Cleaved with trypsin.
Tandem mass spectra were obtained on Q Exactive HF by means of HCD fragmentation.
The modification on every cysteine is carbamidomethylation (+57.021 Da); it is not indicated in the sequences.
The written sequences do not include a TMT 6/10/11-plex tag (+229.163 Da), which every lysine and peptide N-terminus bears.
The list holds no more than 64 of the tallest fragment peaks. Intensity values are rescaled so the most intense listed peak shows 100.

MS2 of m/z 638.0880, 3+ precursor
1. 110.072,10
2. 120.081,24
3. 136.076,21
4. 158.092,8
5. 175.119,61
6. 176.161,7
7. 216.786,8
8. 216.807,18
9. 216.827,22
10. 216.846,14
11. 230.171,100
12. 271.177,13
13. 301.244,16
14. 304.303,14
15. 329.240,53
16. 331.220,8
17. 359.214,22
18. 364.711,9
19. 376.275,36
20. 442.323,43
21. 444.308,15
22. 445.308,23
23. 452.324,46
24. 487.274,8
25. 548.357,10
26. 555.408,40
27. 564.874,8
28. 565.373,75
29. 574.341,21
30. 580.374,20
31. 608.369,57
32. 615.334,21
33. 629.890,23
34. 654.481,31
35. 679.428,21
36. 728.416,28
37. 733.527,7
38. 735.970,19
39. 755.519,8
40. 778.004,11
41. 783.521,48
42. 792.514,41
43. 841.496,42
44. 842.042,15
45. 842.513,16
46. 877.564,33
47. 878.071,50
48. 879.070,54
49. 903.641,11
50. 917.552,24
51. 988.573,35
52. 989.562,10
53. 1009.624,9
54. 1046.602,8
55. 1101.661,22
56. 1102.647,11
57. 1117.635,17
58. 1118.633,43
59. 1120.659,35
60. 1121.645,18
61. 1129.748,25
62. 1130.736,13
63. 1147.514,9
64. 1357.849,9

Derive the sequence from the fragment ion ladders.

Since the precursor at m/z 638.0880 has charge 3+, its neutral mass is 1911.242 Da.

The y series goes from the C-terminus, and its starting value is water plus a proton (19.018):
y1 376.275: +357.257 = K(+229.16)
y2 733.527: +357.252 = K(+229.16)
y4 903.641: +170.114 = a gap that fits A + V, or G + L/I (order open)
y6 1129.748: +226.107 = a gap that fits E + P (order open)
y8 1357.849: +228.101 = a gap that fits D + L/I, or E + V, or M + P, or N + N (order open)
Interval from the last y ion to the full peptide (MH+): 554.40 = a stretch that the mass alone does not identify

b series, read from the N-terminus, beginning at a proton (1.007):
b1 329.240: +328.233 = V with the terminal +229.16
b2 442.323: +113.083 = L/I
b3 555.408: +113.085 = L/I
b4 654.481: +99.073 = V
b5 783.521: +129.040 = E
b7 1009.624: +226.103 = a gap that fits E + P (order open)

From these steps alone: VLLVE<226.103><170.114>KK. Any L could be I.

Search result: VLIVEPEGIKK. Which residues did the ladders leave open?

226.103 Da is PE, whose residues add up to 226.095.
170.114 Da is GI, whose residues add up to 170.106.
The peptide's calculated mass is 1911.238 Da.

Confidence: very high
What each peak is: 376.275 is y1, 733.527 is y2, 903.641 is y4, 452.324 is y4(2+), 1129.748 is y6, 565.373 is y6(2+), 629.890 is y7(2+), 1357.849 is y8, 679.428 is y8(2+), 735.970 is y9(2+), 792.514 is y10(2+), 329.240 is b1, 442.323 is b2, 555.408 is b3, 654.481 is b4, 783.521 is b5, 1009.624 is b7, 301.244 is a1, 230.171 is cleaved tag
Looks chimeric with: EQQLLFIR (2+), giving 175.119 is y1, 487.274 is b2, 548.357 is y4, 615.334 is b3, 728.416 is b4, 841.496 is b5, 988.573 is b6